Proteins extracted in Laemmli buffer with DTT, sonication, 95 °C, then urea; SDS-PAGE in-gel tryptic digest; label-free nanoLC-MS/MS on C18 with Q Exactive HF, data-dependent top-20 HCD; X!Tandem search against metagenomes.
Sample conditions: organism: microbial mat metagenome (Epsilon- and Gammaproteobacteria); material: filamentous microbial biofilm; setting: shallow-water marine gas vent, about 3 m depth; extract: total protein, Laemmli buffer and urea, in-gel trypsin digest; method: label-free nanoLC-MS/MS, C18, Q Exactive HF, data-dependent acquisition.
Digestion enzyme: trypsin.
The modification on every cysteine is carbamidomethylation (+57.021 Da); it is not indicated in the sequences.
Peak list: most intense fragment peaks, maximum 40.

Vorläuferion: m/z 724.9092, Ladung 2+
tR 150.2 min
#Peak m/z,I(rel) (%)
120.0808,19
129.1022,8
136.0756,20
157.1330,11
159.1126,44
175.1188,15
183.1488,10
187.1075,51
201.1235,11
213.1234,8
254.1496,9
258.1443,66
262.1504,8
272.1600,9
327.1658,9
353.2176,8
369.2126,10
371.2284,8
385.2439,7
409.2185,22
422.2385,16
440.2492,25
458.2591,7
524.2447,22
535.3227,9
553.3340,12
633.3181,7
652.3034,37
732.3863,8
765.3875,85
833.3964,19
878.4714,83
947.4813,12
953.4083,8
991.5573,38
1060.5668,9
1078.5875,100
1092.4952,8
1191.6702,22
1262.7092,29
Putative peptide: SVALSLILQDFSR (99%)
Intensity explained: 82%; Measured neutral mass: 1447.804 Da; Order not fixed by the main ion series: S1-V2
What each peak is: imm F = 120.0808, a2 = 159.1126, y1 = 175.1188, b2 = 187.1075, int. LS = 201.1235, int. ALS-H2O = 254.1496, b3 = 258.1443, y2 = 262.1504, int. ALS = 272.1600, b4-H2O = 353.2176, b4 = 371.2284, int. ALSL = 385.2439, y3 = 409.2185, b5-H2O = 440.2492, b5 = 458.2591, y4 = 524.2447, b6-H2O = 553.3340, y5 = 652.3034, y6 = 765.3875, y7 = 878.4714, y8 = 991.5573, y9-H2O = 1060.5668, y9 = 1078.5875, y10 = 1191.6702, y11 = 1262.7092